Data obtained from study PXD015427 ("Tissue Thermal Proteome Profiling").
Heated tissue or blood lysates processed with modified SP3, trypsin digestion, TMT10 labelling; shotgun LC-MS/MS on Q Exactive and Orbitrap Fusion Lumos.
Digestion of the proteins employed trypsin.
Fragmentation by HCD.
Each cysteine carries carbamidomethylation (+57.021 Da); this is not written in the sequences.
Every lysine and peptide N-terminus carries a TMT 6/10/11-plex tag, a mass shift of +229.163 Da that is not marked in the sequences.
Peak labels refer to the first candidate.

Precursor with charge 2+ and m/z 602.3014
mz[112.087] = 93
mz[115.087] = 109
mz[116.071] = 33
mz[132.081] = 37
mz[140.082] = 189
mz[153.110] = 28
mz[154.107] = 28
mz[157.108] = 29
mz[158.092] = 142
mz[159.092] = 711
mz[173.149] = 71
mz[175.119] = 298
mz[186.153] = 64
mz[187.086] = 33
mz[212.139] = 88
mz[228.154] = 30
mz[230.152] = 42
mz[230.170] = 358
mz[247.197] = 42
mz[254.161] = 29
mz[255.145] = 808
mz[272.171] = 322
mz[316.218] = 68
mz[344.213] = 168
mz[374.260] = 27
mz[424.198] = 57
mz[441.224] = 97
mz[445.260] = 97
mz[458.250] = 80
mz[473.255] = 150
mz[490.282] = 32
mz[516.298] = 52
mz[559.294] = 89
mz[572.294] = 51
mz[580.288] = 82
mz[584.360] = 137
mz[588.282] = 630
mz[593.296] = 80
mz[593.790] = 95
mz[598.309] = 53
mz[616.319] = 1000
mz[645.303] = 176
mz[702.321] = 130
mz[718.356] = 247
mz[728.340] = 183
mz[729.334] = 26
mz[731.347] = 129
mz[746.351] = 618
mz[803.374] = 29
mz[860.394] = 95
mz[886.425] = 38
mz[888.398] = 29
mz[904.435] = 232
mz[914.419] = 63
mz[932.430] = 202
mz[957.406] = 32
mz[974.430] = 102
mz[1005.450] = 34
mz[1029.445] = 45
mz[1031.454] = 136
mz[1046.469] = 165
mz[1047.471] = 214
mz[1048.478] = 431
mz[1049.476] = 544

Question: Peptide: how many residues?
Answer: Its length is 8 residues.

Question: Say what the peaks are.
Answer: y1 at 175.119, y2 at 272.171, y3 at 458.250, y4 at 559.294, y5 at 616.319, y6 at 731.347, y7 at 860.394, b1 at 344.213, b2 at 473.255, b3 at 588.282, b4 at 645.303, b5 at 746.351, b6 at 932.430, y1-H2O at 157.108, y1-NH3 at 158.092, y2-H2O at 254.161, y2-NH3 at 255.145, y3-NH3 at 441.224, y5-H2O at 598.309, b5-H2O at 728.340, b6-H2O at 914.419, a1 at 316.218, a2 at 445.260, a5 at 718.356, a6 at 904.435, prec-H2O++ at 593.296, prec-NH3++ at 593.790, immonium R-NH3 at 112.087, immonium W at 159.092, tag ion at 230.170

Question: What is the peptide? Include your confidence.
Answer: NEDGTWPR (near certain)

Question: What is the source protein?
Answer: Ubiquitin carboxyl-terminal hydrolase 4 (Usp4, B2GUZ1), residues 219 to 226; the same sequence is also encoded elsewhere (other genes: 2).

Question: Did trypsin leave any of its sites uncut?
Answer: None were missed.

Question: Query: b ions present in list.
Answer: b1, b2, b3, b4, b5 and b6.